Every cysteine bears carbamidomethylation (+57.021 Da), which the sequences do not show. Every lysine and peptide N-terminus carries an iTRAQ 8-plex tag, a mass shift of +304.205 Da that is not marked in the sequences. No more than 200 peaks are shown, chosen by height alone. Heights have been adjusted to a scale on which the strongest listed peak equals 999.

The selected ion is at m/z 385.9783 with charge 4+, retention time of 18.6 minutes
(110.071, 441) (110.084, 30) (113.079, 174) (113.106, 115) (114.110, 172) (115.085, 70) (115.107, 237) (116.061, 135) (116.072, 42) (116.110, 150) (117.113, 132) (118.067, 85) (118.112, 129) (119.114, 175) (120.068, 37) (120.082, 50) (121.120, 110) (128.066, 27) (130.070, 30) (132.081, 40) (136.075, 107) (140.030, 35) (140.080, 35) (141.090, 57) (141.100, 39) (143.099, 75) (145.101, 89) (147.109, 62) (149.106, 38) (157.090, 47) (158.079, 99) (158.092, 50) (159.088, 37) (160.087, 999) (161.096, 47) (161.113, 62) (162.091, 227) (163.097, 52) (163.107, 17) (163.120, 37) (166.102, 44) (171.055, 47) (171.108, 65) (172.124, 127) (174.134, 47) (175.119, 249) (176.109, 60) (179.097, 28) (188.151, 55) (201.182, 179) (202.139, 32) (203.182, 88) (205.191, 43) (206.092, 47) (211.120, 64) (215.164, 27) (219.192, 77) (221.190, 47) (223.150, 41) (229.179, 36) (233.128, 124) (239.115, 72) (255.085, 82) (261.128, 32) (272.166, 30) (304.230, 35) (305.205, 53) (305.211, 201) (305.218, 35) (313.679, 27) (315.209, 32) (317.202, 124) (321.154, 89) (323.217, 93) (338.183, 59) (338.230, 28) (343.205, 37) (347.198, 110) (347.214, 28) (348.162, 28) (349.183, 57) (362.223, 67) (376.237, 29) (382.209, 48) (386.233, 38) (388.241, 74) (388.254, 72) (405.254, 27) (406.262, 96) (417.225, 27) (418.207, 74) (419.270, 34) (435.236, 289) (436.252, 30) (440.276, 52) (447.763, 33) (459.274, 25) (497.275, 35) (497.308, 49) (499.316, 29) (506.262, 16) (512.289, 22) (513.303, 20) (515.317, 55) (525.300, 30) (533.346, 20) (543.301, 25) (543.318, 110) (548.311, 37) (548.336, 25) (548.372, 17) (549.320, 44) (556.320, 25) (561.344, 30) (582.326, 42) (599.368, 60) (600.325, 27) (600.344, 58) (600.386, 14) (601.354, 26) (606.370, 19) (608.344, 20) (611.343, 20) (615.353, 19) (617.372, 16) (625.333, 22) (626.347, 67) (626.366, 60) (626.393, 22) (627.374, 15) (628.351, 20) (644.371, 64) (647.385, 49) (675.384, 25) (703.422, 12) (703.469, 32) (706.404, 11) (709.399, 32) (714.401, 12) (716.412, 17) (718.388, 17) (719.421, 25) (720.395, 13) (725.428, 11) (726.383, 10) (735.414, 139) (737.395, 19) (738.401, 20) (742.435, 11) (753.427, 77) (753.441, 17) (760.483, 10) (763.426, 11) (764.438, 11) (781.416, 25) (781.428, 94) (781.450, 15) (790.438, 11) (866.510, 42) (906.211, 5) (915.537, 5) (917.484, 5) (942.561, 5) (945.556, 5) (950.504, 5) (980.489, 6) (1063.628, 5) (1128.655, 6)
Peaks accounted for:
mz,ion
175.119,y1 +R
338.183,y2 +Y
435.236,y3 +P
548.311,y4 +I
647.385,y5 +V
760.483,y6 +I
406.262,b1 +T
543.318,b2 +H
272.166,b2++
644.371,b3 +T
781.428,b4 +H
447.763,b5++ +I
158.092,y1-NH3
321.154,y2-NH3
417.225,y3-H2O
418.207,y3-NH3
525.300,b2-H2O
626.347,b3-H2O
313.679,b3-H2O++
763.426,b4-H2O
382.209,b4-H2O++
515.317,a2
110.071,immonium H
136.075,immonium Y
305.211,intact tag
113.106,reporter ion
114.110,reporter ion
115.107,reporter ion
116.110,reporter ion
117.113,reporter ion
118.112,reporter ion
119.114,reporter ion
121.120,reporter ion
Putative peptide: THTHIVIPYR, firm
Mods: only the fixed ones
Elemental formula: C64[13C]7H113N20[15N]O17
Monoisotopic mass: 1539.8829 Da
Precursor error: +0.8 ppm
Explained intensity: 34%
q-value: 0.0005
Source protein: Amyloid-beta precursor protein (App, P12023)
Protein positions: 107-116
Organism: Mus musculus
Measured neutral mass: 1539.884 Da
Order not shown by the fragments: none

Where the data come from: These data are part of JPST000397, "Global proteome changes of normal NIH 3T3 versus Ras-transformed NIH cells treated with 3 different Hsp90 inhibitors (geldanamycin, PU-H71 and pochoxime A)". Source species: Mus musculus. Conditions of this sample: material: cultured fibroblast cells; time: 24 h treatment; medium: DMEM with 10% fetal bovine serum; mixed in run: normal NIH-3T3 and Ras-transformed NIH-3T3 cells treated with vehicle (DMSO), geldanamycin, PU-H71 or pochoxime A. The protease used was trypsin. The measurements were made on TripleTOF 5600.